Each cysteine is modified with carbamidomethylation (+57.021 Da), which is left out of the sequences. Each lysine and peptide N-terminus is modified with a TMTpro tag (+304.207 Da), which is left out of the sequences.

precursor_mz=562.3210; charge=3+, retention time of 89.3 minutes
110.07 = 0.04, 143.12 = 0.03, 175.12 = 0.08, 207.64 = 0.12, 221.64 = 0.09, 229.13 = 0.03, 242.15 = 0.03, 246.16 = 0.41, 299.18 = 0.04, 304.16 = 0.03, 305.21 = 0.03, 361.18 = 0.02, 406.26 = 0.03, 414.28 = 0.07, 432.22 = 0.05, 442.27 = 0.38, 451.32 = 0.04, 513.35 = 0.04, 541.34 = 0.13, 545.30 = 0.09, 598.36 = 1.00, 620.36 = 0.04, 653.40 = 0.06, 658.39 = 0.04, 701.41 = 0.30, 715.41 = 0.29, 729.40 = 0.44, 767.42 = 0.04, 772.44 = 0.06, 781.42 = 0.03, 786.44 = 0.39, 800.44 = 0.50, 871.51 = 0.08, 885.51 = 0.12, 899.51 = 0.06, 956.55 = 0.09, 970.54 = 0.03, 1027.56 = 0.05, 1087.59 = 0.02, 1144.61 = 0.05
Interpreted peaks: imm H at 110.07, y(1) at 175.12, b(1)^2 at 221.64, y(2)-17 at 229.13, int AVA at 242.15, y(2) at 246.16, cleaved tag at 305.21, y(3) at 361.18, a(1) at 414.28, y(4) at 432.22, b(1) at 442.27, a(2) at 513.35, b(2) at 541.34, y(5) at 545.30, b(3) at 598.36, y(6) at 658.39, a(4) at 701.41, y(7) at 715.41, b(4) at 729.40, a(5) at 772.44, y(8) at 786.44, b(5) at 800.44, a(6) at 871.51, y(9) at 885.51, b(6) at 899.51, y(10) at 956.55, b(7) at 970.54, b(8) at 1027.56, y(11) at 1087.59, y(12) at 1144.61
Top candidate: HVGMAVAGLLADAR
Match probability: 99%
Modifications: only the fixed ones; Elemental formula: C67[13C]7H126N20[15N]2O20S; Intensity explained: 92%; Cleavages seen: 13 of 13; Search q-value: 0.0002; Source protein: Proteasome subunit alpha type-3 (Psma3, O70435); Position in protein: 73-86; Organism: Mus musculus; Observed mass: 1683.941 Da

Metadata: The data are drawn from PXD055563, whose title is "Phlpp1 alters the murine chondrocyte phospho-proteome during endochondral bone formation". Sample: Mus musculus. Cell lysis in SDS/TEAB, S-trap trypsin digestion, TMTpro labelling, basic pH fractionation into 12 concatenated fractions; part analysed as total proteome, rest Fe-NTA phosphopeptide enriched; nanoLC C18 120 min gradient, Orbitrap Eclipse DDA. The protease used was trypsin.